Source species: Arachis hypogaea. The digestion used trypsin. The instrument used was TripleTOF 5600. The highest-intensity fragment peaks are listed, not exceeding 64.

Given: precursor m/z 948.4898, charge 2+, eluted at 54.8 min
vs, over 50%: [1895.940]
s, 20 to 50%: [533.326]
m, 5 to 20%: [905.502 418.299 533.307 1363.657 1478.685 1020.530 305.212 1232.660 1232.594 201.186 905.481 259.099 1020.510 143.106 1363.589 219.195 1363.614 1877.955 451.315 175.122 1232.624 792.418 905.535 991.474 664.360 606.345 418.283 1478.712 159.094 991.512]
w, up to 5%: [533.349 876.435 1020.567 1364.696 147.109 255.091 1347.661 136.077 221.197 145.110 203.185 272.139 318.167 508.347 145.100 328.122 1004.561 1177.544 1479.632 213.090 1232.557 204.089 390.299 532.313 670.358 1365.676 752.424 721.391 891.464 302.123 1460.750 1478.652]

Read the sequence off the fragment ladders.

With a charge of 2+, the precursor at m/z 948.4898 amounts to 1894.965 Da as a neutral molecule.

Beginning at water plus a proton (19.018), read the y ions from the C-terminus:
y1 175.122: +156.104 = R
y ion 606.345: +431.223 = an unresolved gap
y ion 905.502: +299.157 = a gap that fits L/I + W (order open)
y ion 1020.530: +115.028 = D
y ion 1232.594: +212.064 = a gap that fits D + P (order open)
Difference between MH+ and the last y ion: 663.38 = an unresolved gap

b fragments, read from the N-terminus, starting with one proton (1.007):
b1 418.299: +417.292 = L/I with the terminal +304.21
b2 533.326: +115.027 = D
b3 664.360: +131.034 = M
b5 876.435: +212.075 = a gap that fits D + P (order open)
b6 991.474: +115.039 = D
b7 1177.544: +186.070 = W
b9 1347.661: +170.117 = a gap that fits A + V, or G + L/I (order open)
b10 1460.750: +113.089 = L/I
Delta mass, final b ion to full peptide (MH+ minus water): 417.21 = an unresolved gap

Given the precursor mass, the b ion at 1177.544 and the y ion at 606.345 break bonds that are 113.09 apart: L/I
Given the precursor mass, the b ion at 1347.661 and the y ion at 606.345 break bonds that are 57.03 apart: G
Given the precursor mass, the b ion at 1460.750 and the y ion at 175.122 break bonds that are 261.11 apart: a gap that fits F + N (order open)

These singly charged ions give only part of the sequence: (itraq8)-LDM[212.075 Da]DWLGL[261.11 Da]R. L stands for leucine or isoleucine, which have the same mass.

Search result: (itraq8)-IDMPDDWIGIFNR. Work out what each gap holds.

Gap 212.075 -> PD (212.080)
Gap 261.11 -> FN (261.111)
Peptide mass: 1894.955 Da (calculated).

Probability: 99%
Assigned peaks:
ion	m/z
y1	175.12
y5	606.35
y7	905.50
y8	1020.53
y10	1232.59
y11	1363.66
y12	1478.69
b1	418.30
b2	533.33
b3	664.36
b5	876.44
b6	991.47
b7	1177.54
b9	1347.66
b10	1460.75
y2-17	272.14
a1	390.30
imm. W	159.09
tag ion	305.21